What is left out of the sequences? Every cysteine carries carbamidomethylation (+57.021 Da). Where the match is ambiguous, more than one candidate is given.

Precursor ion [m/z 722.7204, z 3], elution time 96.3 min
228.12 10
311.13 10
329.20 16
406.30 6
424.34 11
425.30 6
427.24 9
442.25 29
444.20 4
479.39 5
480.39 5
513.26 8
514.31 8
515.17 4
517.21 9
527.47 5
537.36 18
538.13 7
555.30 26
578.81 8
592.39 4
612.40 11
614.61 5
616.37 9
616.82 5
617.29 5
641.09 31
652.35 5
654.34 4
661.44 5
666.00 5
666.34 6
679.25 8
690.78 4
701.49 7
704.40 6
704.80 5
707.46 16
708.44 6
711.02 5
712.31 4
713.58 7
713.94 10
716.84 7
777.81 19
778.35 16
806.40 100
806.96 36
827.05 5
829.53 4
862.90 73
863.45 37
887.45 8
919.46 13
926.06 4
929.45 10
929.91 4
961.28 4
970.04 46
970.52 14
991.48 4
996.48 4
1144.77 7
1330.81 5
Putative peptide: INTLLGLPYDHGEELQVVR
Confidence: 99%
Chemical formula: C97H156N26O30; Calculated monoisotopic mass: 2165.1481 Da; Mass error: -4.0 ppm; Bond coverage: 7 of 18; Measured neutral mass: 2165.139 Da
Peak annotations: 806.40 = y14²⁺ | 862.90 = y15²⁺ | 970.04 = y17²⁺ | 641.09 = y17-H2O³⁺ | 442.25 = b4 | 555.30 = b5 | 777.81 = y13²⁺ | 537.36 = b5-H2O | 329.20 = b3 | 707.46 = b7-H2O | 919.46 = y16²⁺ | 424.34 = b4-H2O | 612.40 = b6 | 929.45 = y8 | 311.13 = b3-H2O | 228.12 = b2 | 513.26 = y13-H2O³⁺ or y13-NH3³⁺ | 996.48 = b18²⁺

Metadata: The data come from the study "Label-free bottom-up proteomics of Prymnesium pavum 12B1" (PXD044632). The sample material stems from Prymnesium parvum. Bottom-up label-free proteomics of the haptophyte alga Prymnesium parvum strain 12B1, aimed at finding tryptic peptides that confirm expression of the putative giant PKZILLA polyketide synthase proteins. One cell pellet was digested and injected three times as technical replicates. Recorded for this sample: strain: 12B1; material: lyophilized cell pellet; extract: tryptic peptides (urea/SDS lysate). The proteins were cleaved with trypsin. Precursors were fragmented using CID; instrument: Orbitrap Fusion. The fragment scans are low resolution (about ±0.5 m/z).